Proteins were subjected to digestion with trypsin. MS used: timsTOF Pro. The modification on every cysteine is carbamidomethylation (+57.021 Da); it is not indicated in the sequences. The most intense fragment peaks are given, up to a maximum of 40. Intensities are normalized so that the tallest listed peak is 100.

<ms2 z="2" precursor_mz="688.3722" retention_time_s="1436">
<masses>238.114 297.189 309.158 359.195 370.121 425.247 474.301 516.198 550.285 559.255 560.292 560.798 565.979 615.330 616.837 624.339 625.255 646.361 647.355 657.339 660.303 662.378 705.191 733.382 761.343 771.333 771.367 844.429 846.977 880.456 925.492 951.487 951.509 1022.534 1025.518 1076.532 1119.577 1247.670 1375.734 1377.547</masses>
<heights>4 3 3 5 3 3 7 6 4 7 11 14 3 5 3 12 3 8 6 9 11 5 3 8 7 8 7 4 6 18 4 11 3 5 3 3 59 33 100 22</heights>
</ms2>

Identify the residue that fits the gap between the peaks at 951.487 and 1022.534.
Here the gap is 71.047, a match for alanine (A) with its residue mass of 71.037.

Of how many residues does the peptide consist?
Residue count: 14.

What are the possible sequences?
{"GAKPAAFSGDVVTR": "99%"}

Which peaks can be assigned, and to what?
425.25,b5
474.30,y4
560.29,y11^2
560.80,y11^2 isotope
615.33,y12-H2O^2
624.34,y12^2
733.38,y7
880.46,y8
951.49,y9
1022.53,y10
1119.58,y11
1247.67,y12
1375.73,precursor

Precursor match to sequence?
Using the theoretical m/z of 688.3701, one obtains an error of +3.1 ppm.

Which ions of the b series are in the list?
b5.

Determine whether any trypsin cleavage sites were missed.
No missed sites.